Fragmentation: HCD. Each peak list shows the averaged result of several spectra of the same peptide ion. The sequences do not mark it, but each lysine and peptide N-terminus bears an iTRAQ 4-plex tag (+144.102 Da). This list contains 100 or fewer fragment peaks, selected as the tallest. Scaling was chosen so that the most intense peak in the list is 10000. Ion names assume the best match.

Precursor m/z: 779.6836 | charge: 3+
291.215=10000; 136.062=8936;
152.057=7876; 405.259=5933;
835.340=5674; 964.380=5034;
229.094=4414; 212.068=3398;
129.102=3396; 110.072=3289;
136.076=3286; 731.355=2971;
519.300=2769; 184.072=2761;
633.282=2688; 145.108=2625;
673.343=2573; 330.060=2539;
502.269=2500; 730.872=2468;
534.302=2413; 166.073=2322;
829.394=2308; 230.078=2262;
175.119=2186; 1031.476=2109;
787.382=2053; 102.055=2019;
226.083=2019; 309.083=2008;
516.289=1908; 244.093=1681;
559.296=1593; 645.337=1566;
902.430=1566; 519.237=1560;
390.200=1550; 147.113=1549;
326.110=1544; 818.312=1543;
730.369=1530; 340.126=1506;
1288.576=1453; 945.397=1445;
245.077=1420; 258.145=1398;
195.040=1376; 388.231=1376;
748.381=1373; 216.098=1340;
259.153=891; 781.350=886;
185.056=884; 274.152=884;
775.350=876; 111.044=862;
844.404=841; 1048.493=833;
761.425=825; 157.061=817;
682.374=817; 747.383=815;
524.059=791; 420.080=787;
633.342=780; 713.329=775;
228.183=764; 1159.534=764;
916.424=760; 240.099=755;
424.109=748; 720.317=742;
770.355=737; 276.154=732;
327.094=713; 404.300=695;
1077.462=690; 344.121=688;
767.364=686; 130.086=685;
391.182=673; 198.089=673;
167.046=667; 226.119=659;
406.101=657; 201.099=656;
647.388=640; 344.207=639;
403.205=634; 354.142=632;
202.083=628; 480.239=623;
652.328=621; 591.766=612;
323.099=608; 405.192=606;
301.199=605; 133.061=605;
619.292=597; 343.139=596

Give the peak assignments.
- 291.215: y1 +K
- 405.259: y2 +N
- 519.300: y3 +N
- 633.342: y4 +N
- 747.383: y5 +N
- 274.152: b1 +E
- 405.192: b2 +M
- 519.237: b3 +N
- 633.282: b4 +N
- 720.317: b5 +S
- 835.340: b6 +D
- 964.380: b7 +E
- 1077.462: b8 +L
- 388.231: y2-NH3
- 502.269: y3-NH3
- 730.369: y5-NH3
- 844.404: y6-NH3
- 818.312: b6-NH3
- 343.139: internal NNN
- 102.055: E immonium
- 145.108: intact tag

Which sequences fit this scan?
EMNNSDELNGNNNNNNNK
Conf.: 99%
Runners-up: none

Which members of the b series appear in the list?
b1, b2, b3, b4, b5, b6, b7 and b8.

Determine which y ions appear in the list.
y1, y2, y3, y4 and y5.

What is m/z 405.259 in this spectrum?
m/z 405.259 is identified as y2, representing the last 2 residues (NK), charge 1+.